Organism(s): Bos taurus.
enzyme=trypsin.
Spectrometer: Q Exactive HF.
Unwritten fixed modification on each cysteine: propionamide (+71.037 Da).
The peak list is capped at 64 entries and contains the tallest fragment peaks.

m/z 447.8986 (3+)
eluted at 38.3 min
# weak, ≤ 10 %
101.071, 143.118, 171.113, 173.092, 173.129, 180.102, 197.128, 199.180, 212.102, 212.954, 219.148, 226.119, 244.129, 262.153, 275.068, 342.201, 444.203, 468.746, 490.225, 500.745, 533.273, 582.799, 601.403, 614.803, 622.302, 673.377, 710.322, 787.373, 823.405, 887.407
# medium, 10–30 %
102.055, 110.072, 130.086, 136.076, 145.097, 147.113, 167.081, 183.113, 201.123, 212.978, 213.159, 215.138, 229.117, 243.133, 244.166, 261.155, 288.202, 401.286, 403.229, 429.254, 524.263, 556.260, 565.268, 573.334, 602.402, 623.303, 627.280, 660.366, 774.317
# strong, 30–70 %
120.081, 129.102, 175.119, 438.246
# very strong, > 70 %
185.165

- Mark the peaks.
  y1 +K (147.113), y2 +N (261.155), y4 +ND (490.225), y5 +H (627.280), y6 +M[Oxidation] (774.317), y7 +L (887.407), y7^2 (444.203), y8^2 +L (500.745), y9^2 +E (565.268), y10^2 +V (614.803), b2 +LV (213.159), b3 +E (342.201), y1-18 (129.102), y1-17 (130.086), y2-17 (244.129), y6-64 (710.322), y7-64 (823.405), y8-64^2 (468.746), y9-64^2 (533.273), y9-18^2 (556.260), y10-64^2 (582.799), a2 (185.165), imm E (102.055), imm H (110.072)

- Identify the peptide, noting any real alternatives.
  1) LVELLM[Oxidation]HNDNK: 99%

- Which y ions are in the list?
  y1, y2, y4, y5, y6, y7, y8, y9 and y10.

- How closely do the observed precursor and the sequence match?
  Computed m/z 447.8992, giving -1.4 ppm error.